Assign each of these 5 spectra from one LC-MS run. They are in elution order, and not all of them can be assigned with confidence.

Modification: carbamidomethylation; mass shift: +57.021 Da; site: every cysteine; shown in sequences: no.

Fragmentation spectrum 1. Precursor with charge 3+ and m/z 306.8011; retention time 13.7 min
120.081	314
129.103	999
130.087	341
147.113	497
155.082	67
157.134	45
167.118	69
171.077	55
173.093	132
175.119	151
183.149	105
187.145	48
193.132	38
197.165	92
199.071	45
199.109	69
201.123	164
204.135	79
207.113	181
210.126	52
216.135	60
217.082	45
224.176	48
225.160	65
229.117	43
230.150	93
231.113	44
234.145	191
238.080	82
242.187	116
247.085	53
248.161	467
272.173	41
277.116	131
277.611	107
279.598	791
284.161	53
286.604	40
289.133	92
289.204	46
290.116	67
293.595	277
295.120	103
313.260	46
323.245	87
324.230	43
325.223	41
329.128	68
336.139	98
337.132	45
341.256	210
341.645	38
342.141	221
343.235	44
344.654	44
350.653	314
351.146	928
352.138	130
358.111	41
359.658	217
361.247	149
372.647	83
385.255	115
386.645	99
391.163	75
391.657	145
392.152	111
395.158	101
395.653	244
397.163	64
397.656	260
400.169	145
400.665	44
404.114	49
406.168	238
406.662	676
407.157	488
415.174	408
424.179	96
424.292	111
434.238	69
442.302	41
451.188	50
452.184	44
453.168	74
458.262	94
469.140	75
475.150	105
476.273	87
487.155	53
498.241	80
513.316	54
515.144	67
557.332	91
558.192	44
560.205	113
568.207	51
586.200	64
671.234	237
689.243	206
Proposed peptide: no peptide assigned

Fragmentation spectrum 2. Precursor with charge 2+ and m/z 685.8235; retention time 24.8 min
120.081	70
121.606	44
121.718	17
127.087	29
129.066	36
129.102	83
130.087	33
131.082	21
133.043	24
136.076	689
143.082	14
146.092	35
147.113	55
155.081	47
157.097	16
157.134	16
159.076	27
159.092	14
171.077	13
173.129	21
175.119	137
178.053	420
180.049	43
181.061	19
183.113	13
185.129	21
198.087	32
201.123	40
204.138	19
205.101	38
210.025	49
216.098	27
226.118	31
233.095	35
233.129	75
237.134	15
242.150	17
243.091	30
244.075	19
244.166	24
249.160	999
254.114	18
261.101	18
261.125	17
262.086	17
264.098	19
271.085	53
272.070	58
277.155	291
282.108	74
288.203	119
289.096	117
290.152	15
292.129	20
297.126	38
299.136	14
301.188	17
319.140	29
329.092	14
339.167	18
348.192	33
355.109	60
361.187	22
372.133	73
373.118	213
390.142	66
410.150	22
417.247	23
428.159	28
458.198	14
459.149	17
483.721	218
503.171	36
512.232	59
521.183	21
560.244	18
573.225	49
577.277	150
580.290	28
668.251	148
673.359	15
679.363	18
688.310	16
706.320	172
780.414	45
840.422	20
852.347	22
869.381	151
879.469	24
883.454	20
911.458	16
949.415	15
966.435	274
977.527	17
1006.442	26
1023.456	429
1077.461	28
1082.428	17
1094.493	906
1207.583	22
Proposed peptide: YIAGPYECEIR
Reliability: 99%
Calculated monoisotopic mass: 1369.6336 Da
Precursor mass error: -0.9 ppm
Explained intensity: 64%
Residues the ladder does not order: none
Fragment matches: internal-GP-28 127.087 | internal-AG 129.066 | imm C(cam) 133.043 | imm Y 136.076 | internal-GP 155.081 | internal-IA-28 157.134 | y1 175.119 | internal-IA 185.129 | internal-AGP 226.118 | internal-PY-28 233.129 | internal-IAG 242.150 | a2 249.160 | internal-PY 261.125 | b2 277.155 | y2 288.203 | b3 348.192 | y3 417.247 | y7(2+) 483.721 | y8(2+) 512.232 | y4-17 560.244 | y4 577.277 | y5-18 688.310 | y5 706.320 | y6 869.381 | y7-17 949.415 | y7 966.435 | y8 1023.456 | y9-17 1077.461 | y9 1094.493 | y10 1207.583

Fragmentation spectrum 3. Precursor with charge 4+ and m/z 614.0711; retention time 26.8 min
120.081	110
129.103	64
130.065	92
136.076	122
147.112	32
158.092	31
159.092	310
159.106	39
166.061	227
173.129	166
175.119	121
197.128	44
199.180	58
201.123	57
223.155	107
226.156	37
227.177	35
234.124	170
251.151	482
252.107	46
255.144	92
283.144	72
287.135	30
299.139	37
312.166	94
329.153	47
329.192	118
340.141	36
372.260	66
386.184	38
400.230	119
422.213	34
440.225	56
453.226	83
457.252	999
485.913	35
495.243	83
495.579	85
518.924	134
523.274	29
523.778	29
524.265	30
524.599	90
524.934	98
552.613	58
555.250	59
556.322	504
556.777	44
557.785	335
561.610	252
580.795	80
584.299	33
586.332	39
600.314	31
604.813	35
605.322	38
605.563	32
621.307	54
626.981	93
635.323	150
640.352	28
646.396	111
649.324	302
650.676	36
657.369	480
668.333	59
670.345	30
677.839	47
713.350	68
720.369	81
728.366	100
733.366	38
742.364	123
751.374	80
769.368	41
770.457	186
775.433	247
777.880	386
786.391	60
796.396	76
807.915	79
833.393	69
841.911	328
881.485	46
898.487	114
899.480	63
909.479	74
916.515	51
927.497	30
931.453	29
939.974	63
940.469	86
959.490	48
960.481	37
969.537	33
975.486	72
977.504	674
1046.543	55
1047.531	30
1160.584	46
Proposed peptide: no reliable match

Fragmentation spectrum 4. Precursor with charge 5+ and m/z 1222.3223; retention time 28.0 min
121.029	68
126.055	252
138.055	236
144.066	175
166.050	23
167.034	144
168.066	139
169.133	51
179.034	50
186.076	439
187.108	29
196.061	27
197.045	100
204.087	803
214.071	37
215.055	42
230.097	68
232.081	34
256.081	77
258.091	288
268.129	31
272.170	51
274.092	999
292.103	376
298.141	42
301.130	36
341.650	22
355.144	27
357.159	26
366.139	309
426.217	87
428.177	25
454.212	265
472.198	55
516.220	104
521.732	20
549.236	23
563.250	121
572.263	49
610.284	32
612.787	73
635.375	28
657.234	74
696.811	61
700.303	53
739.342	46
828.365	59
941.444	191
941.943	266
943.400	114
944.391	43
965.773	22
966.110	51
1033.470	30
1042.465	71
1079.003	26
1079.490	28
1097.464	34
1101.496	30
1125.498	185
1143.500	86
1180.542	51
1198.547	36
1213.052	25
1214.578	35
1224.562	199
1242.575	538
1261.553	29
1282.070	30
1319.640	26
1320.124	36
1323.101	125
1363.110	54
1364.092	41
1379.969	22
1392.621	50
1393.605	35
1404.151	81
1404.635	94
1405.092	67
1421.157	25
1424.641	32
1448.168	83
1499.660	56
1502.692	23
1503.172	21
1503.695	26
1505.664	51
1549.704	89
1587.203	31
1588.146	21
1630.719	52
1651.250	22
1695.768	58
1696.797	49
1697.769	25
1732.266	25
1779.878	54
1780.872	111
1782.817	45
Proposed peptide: unknown

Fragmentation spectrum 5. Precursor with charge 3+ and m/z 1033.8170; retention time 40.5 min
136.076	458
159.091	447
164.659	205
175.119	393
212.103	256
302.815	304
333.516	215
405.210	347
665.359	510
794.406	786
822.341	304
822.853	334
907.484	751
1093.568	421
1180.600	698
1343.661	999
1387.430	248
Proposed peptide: ASASYYEQYHSLNEIYSWIEFITER
Reliability: 90%
Calculated monoisotopic mass: 3098.4298 Da
Precursor mass error: -0.2 ppm
Explained intensity: 79%
Residues the ladder does not order: A1-I15, F21-I22, T23-E24
Fragment matches: imm Y 136.076 | imm W 159.091 | y1 175.119 | b3-18 212.103 | y3 405.210 | y5 665.359 | y6 794.406 | y7 907.484 | y8 1093.568 | y9 1180.600 | y10 1343.661

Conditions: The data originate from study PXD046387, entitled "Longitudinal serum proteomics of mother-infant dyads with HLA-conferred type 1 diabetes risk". The sample derives from Homo sapiens. The sample: material: serum; clinical group: HLA-conferred type 1 diabetes risk; time: time of delivery. Cleaved with trypsin. The mass spectrometer used was Q Exactive HF, with HCD as the fragmentation method.